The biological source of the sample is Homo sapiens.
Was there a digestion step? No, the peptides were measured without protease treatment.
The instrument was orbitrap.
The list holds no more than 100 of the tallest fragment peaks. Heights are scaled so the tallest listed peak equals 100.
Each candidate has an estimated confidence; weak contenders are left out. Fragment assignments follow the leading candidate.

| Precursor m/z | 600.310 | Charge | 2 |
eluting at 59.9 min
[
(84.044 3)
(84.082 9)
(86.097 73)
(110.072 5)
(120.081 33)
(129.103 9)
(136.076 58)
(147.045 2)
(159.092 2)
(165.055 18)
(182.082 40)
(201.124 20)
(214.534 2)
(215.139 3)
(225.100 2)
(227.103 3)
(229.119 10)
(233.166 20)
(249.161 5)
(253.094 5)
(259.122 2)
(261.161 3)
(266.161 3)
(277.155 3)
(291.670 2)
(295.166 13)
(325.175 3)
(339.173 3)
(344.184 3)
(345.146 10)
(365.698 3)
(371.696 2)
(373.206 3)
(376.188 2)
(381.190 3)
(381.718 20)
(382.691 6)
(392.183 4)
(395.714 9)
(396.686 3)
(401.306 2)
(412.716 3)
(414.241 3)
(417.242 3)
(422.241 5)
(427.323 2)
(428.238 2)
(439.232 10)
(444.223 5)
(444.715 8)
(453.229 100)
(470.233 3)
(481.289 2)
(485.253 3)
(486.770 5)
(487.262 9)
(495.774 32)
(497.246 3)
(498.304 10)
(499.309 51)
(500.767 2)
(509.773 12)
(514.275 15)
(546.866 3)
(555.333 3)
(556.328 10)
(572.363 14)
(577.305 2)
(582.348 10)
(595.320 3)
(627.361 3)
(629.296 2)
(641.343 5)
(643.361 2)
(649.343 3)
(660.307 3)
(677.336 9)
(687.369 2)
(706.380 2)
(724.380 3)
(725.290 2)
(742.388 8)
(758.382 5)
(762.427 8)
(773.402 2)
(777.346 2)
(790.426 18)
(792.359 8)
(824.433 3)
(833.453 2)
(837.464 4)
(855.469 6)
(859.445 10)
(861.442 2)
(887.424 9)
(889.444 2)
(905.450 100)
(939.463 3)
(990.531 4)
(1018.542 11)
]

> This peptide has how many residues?
9 residues in total.

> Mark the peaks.
y1 +Y: 182.08
y2 +Y: 345.15
y5 +KTL: 687.37
y6 +H: 824.43
y6++: 412.72
y7 +D: 939.46
y7++: 470.23
b2 +FL: 261.16
b3 +D: 376.19
b5 +HK: 641.34
b6 +T: 742.39
b6++: 371.70
b7 +L: 855.47
b7++: 428.24
b8 +Y: 1018.54
b8++: 509.77
b6-H2O: 724.38
b7-H2O: 837.46
b8-H2O++: 500.77
a2: 233.17
internal-DHK: 381.19
immonium K-NH3: 84.08
immonium L/I: 86.10
immonium H: 110.07
immonium F: 120.08
immonium Y: 136.08

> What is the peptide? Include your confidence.
FLDHKTLYY, very high
Another precursor seems to contribute: KRNDYLDIY/2 at m/z 600.31, with y2 295.17, b4 514.28, b5 677.34, b6 790.43, b7 905.45